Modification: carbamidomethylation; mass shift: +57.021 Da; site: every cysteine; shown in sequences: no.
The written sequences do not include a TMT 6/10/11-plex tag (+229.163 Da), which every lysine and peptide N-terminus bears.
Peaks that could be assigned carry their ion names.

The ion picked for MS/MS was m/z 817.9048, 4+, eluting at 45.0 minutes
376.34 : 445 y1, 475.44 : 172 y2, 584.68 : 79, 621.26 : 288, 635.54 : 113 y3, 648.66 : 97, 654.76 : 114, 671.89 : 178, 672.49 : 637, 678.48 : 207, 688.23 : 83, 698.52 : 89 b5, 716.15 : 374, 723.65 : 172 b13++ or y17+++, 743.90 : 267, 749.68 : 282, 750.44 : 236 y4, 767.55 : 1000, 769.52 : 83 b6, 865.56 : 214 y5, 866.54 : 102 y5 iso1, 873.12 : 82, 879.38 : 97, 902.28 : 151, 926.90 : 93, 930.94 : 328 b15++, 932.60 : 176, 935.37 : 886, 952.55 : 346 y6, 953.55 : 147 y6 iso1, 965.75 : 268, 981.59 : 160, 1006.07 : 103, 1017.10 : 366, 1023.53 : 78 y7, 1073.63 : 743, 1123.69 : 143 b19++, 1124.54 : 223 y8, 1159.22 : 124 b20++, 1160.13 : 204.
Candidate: ADPANAGDCSADAGKTALTASDDCVK
Estimated confidence: 0.99
Calculated mass: 3267.5956 Da; Error: -1.7 ppm; Bond coverage: 11 of 25; Order not fixed by the main ion series: A1-N5, G7-K15, T16-L18

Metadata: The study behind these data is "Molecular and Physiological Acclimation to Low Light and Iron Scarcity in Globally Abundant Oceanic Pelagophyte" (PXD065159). Source species: Pelagomonas calceolata. Digest: trypsin. The fragmentation method was CID, and the measurements were made on LTQ Orbitrap Velos. Fragment m/z values are accurate only to about 0.5.